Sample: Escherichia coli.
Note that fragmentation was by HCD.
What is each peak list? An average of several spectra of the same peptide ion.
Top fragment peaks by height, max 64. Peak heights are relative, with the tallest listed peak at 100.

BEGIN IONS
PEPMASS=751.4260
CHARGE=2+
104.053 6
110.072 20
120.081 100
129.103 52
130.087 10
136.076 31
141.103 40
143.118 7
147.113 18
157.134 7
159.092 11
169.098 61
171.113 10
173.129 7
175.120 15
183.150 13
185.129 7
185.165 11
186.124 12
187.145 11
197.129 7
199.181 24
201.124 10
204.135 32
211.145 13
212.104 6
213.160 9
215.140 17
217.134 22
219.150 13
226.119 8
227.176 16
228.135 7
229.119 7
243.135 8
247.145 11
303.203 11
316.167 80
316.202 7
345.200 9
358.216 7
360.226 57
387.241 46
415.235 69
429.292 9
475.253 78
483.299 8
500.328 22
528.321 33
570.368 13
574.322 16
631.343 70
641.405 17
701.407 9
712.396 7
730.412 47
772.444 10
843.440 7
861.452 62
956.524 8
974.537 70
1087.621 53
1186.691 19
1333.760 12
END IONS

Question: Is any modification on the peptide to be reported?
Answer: Yes: deamidation on N11.

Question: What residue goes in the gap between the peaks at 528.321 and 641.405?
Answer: A gap of 113.084 fits leucine or isoleucine (L/I), residue mass 113.084.

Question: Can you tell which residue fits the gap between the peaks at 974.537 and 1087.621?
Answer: A difference of 113.084 is observed; it matches leucine or isoleucine (L/I), residue mass 113.084.

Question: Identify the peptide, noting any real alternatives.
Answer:
1. APFVILMVGVN[Deamidated]GVGK (99%)

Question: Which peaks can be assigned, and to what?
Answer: Imm-M = 104.053, Imm-F = 120.081, y1-H2O = 129.103, y1-NH3 = 130.087, a2 = 141.103, y1 = 147.113, b2 = 169.098, internal VI-CO = 185.165, y2-H2O = 186.124, internal IL-CO = 199.181, y2 = 204.135, internal VI = 213.160, internal FV-CO = 219.150, internal IL = 227.176, internal FV = 247.145, y3 = 303.203, b3 = 316.167, internal ILM = 358.216, y4 = 360.226, a4 = 387.241, b4 = 415.235, y5 = 475.253, a5 = 500.328, b5 = 528.321, internal PFVIL = 570.368, y6 = 574.322, y7 = 631.343, b6 = 641.405, internal PFVILM = 701.407, y8 = 730.412, b7 = 772.444, y9 = 861.452, y10 = 974.537, y11 = 1087.621, y12 = 1186.691, y13 = 1333.760

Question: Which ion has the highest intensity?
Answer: At m/z 120.081: Imm-F, corresponding to the immonium ion of phenylalanine.

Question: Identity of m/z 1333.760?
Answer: m/z 1333.760 is labelled y13, which refers to the last 13 residues (FVILMVGVNGVGK), charge 1+.

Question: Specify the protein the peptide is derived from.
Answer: Signal recognition particle receptor FtsY (ftsY, P10121), residues 292 to 306.